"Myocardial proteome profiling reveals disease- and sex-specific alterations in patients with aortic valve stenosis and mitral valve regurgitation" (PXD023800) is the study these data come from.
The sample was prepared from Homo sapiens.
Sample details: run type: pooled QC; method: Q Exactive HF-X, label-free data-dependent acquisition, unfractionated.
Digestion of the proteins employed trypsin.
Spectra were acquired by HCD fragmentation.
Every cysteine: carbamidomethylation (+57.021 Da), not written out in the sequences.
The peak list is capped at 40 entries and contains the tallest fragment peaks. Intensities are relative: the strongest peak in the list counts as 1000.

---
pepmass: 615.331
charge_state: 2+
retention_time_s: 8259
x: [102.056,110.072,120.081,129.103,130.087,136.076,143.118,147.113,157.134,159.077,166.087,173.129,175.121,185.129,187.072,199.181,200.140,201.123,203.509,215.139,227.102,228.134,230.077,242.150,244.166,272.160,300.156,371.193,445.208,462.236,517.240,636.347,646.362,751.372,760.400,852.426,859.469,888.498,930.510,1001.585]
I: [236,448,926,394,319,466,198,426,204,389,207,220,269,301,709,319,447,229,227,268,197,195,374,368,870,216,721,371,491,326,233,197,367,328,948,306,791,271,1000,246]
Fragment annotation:
y1 +K 147.11
y2 +P 244.17
y3 +W(diox) 462.24
y5 +AL 646.36
y6 +N 760.40
y7 +V 859.47
y8 +A 930.51
b2 +GE 187.07
b3 +I 300.16
b4 +A 371.19
y1-18 129.10
y1-17 130.09
y3-17 445.21
a2 159.08
a3 272.16
int(IA-28) 157.13
int(IA) 185.13
int(NALW(diox)) 517.24
immonium E 102.06
Top candidate: GEIAVNALW(diox)PK
Probability: 90%
Also possible: none found
PTMs: dioxidation on W9
Theoretical neutral mass: 1228.6452 Da
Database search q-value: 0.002
Source protein: Hydroxysteroid dehydrogenase-like protein 2 (HSDL2, Q6YN16)
Organism: Homo sapiens
Observed mass: 1228.647 Da